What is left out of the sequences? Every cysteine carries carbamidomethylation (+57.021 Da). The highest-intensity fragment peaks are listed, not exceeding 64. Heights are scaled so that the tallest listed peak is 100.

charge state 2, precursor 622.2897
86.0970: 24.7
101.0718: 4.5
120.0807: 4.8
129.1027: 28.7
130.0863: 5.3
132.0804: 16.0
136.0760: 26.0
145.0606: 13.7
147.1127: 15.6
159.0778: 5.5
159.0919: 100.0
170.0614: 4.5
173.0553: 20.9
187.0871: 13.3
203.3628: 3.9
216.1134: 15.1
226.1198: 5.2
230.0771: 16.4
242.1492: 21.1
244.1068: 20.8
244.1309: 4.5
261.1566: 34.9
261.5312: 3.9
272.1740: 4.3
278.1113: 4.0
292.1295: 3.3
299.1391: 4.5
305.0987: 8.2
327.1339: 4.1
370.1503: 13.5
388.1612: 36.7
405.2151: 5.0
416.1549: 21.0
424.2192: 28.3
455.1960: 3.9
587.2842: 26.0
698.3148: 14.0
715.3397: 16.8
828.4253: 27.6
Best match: N(deam)GGWIQYYNK
Certainty: firm
Other candidates: nothing close
Error: -1.7 ppm
Bonds covered: 8 of 9
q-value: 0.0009
Protein: Pentafunctional AROM polypeptide (SMACR_02366, A0A8S8ZL03)
Taxon: Sordaria macrospora
Measured neutral mass: 1242.565 Da
Order not fixed by the main ion series: N1-G2
Marked peaks: L/I immonium = 86.0970; Q immonium = 101.0718; y1-H2O = 129.1027; y1-NH3 = 130.0863; Y immonium = 136.0760; a2 = 145.0606; y1 = 147.1127; W immonium = 159.0919; b2 = 173.0553; int(GW-CO) = 216.1134; b3 = 230.0771; int(IQ) = 242.1492; int(GW) = 244.1068; y2-NH3 = 244.1309; y2 = 261.1566; int(YN) = 278.1113; int(QY) = 292.1295; int(YY-CO) = 299.1391; int(YY) = 327.1339; a4 = 388.1612; int(IQY) = 405.2151; b4 = 416.1549; y3 = 424.2192; int(QYY) = 455.1960; y4 = 587.2842; y5-NH3 = 698.3148; y5 = 715.3397; y6 = 828.4253

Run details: organism=Sordaria macrospora. Sample details: genotype: wild type; medium: SWG medium. Proteins were digested with trypsin. Which instrument and fragmentation? Q Exactive HF and HCD.